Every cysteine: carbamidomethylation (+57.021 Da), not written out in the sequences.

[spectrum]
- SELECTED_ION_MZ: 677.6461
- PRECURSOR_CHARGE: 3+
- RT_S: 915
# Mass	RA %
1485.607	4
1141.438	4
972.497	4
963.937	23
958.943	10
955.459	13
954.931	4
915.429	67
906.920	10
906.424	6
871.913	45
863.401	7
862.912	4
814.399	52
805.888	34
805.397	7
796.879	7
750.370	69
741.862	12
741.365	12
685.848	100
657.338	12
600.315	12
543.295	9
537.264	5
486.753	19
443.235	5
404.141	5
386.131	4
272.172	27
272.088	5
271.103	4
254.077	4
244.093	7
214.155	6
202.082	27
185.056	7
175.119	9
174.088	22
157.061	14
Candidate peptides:
* NSSDQEGNNISSSSGHRVR (prob. 99%)
Matched intensity: 84%; Cleavages seen: 12 of 18; Protein match: MAX gene-associated protein (MGA, Q8IWI9); Stretches of unproven order: S12-V18
Fragment matches: 174.088 (a(2)), 175.119 (y(1)), 185.056 (b(2)-NH3), 202.082 (b(2)), 244.093 (DQ internal), 271.103 (b(3)-H2O), 272.088 (b(3)-NH3), 386.131 (b(4)-H2O), 404.141 (b(4)), 443.235 (y(8)++), 486.753 (y(9)++), 543.295 (y(10)++), 600.315 (y(11)++), 657.338 (y(12)++), 685.848 (y(13)++), 741.365 (y(14)-H2O++), 741.862 (y(14)-NH3++), 750.370 (y(14)++), 805.397 (y(15)-H2O++), 805.888 (y(15)-NH3++), 814.399 (y(15)++), 862.912 (y(16)-H2O++), 863.401 (y(16)-NH3++), 871.913 (y(16)++), 906.424 (y(17)-H2O++), 906.920 (y(17)-NH3++), 915.429 (y(17)++), 958.943 (y(18)++), 972.497 (y(9))

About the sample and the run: The sample analysed here came from Homo sapiens. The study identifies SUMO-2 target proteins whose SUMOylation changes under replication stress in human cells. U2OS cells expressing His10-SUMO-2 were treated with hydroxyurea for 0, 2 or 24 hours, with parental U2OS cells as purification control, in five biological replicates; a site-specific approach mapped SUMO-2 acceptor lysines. Experimental condition: strain: U2OS; treatment: hydroxyurea; time: 2 h; extract: His10-SUMO-2 conjugate purification (denaturing). Digest: trypsin. The peptide ions were fragmented by HCD.